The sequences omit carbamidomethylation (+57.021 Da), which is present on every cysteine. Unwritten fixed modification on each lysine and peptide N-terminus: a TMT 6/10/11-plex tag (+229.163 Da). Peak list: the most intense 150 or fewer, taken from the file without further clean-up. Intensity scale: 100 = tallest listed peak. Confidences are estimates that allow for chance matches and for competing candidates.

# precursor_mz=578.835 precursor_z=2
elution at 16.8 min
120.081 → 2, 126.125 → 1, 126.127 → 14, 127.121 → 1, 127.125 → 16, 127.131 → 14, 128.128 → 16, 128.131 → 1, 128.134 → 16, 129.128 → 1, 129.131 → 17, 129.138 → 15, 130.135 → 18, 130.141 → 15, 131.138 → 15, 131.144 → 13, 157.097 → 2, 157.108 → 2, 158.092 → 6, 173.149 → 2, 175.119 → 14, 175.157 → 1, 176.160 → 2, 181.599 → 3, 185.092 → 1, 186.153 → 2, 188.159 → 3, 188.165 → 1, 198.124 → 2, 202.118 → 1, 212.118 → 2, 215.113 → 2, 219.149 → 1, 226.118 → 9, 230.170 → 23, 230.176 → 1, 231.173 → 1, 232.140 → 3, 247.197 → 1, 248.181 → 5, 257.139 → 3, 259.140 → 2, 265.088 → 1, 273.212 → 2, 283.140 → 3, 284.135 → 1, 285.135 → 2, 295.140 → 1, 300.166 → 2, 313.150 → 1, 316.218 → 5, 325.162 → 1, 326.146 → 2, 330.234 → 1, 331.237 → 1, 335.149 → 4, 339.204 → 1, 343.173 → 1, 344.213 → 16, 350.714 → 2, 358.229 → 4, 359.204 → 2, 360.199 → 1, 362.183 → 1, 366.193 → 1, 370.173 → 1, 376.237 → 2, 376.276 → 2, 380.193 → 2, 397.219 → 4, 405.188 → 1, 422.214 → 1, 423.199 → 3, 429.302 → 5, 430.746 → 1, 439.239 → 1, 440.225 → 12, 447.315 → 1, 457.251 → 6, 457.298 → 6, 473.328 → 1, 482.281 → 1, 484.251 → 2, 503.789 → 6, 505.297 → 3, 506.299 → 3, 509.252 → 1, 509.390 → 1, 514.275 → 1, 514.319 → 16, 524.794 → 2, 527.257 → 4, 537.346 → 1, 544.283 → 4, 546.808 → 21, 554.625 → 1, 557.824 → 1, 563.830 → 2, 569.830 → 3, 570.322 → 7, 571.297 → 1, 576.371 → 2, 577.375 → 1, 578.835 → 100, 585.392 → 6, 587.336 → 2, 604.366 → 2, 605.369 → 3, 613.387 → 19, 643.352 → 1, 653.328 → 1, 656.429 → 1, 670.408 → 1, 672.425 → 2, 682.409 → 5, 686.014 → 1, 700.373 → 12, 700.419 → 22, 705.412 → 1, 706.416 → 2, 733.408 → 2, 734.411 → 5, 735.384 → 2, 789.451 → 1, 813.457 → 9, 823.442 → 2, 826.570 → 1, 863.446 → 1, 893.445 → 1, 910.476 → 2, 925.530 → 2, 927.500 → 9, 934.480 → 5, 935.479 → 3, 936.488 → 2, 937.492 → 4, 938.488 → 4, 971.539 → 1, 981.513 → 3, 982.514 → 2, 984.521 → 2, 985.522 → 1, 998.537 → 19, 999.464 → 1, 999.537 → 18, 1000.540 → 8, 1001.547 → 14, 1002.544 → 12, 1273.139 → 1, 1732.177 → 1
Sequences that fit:
* NLGVSPQGR, very high
PTMs: only the fixed ones
Calculated monoisotopic mass: 1155.6563 Da
Share of listed intensity explained: 65%
Bonds covered: 8 of 8
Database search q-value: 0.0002
Protein match: Uncharacterized protein C6orf47 homolog (G4, Q6MG51)
Protein's organism: Rattus norvegicus
Neutral mass: 1155.655 Da
Order taken from the database: none
Matched peaks:
126.125  reporter ion
126.127  reporter ion
127.121  reporter ion
127.125  reporter ion
127.131  reporter ion
128.128  reporter ion
128.131  reporter ion
128.134  reporter ion
129.128  reporter ion
129.131  reporter ion
129.138  reporter ion
130.135  reporter ion
130.141  reporter ion
131.138  reporter ion
131.144  reporter ion
157.097  GV internal
157.108  y_1-H2O+
158.092  y_1-NH3+
175.119  y_1+
185.092  SP internal
198.124  PQ-CO internal
215.113  y_2-NH3+
226.118  PQ internal
230.170  tag ion
231.173  tag ion isotope
232.140  y_2+
283.140  PQG internal
295.140  SPQ-H2O internal
313.150  SPQ internal
316.218  a_1+
343.173  y_3-NH3+
344.213  b_1+
360.199  y_3+
370.173  SPQG internal
429.302  a_2+
439.239  y_4-H2O+
440.225  y_4-NH3+
457.251  y_4+
457.298  b_2+
514.319  b_3+
527.257  y_5-NH3+
544.283  y_5+
569.830  p-H2O++
570.322  p-NH3++
578.835  p++
585.392  a_4+
613.387  b_4+
643.352  y_6+
672.425  a_5+
682.409  b_5-H2O+
700.373  y_7+
700.419  b_5+
813.457  y_8+
925.530  b_7+

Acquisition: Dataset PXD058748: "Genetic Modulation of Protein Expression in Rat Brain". Organism(s): Rattus norvegicus. Sample conditions: material: whole brain. enzyme=trypsin. Spectra were acquired by HCD fragmentation; the instrument was Orbitrap Fusion.